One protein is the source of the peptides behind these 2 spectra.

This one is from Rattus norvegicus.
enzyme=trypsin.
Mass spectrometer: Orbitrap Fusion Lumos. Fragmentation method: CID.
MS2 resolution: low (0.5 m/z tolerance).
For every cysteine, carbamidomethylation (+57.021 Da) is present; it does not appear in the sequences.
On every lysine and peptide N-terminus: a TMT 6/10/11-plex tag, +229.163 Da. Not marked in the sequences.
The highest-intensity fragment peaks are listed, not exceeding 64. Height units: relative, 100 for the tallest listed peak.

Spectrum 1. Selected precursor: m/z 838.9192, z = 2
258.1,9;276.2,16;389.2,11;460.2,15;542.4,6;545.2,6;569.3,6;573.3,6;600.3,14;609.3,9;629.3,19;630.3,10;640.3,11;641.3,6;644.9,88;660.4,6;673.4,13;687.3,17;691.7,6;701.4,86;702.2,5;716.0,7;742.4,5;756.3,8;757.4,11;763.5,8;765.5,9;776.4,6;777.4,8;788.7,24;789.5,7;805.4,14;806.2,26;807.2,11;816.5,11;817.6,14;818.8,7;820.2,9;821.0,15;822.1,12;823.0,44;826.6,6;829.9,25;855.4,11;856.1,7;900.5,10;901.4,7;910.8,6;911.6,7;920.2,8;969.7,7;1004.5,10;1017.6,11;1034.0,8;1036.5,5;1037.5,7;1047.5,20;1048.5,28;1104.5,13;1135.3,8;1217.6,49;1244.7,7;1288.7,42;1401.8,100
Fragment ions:
276.2 y2
389.2 y3
460.2 y4
573.3 y5
660.4 y6
1004.5 y9
545.2 b3
673.4 b4
1017.6 b7
1104.5 b8
1217.6 b9
1288.7 b10
1401.8 b11
258.1 y2-H2O
816.5 b5-NH3
805.4 a5
829.9 precursor-H2O^2+
Likeliest peptide: ISDQCPSSLAIQE [0.99]

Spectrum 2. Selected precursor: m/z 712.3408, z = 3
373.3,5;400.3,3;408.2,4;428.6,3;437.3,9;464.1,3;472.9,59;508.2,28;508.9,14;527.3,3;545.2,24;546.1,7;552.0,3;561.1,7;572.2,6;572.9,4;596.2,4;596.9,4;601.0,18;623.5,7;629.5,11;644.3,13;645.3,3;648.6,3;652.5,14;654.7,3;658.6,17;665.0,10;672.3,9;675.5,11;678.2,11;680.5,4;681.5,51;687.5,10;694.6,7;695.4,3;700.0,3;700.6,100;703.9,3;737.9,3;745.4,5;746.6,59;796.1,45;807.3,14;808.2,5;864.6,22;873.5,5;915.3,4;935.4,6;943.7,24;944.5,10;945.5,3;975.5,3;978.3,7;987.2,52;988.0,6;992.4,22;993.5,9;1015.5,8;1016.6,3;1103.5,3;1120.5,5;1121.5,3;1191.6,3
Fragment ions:
408.2 y5
545.2 y6
644.3 y7
807.3 y8
935.4 y9
992.4 y10
1120.5 y11
1191.6 y12
596.2 y12^2+
400.3 b2
745.4 b5
873.5 b6
437.3 b6^2+
472.9 b7^2+
1015.5 b8
508.2 b8^2+
601.0 b10^2+
665.0 b11^2+
746.6 b12^2+
796.1 b13^2+
864.6 b14^2+
943.7 b16^2+
987.2 b17^2+
527.3 y6-H2O
546.1 y6 isotope
645.3 y7 isotope
808.2 y8 isotope
993.5 y10 isotope
1016.6 b8 isotope
1121.5 y11 isotope
Likeliest peptide: AVANCQAAQGQYVHTGSSG [0.99]

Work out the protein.
Fructose-bisphosphate aldolase B (Aldob, P00884).

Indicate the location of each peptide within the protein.
ISDQCPSSLAIQE (154-166), AVANCQAAQGQYVHTGSSG (332-350).

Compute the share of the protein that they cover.
9% (32 of 364 residues).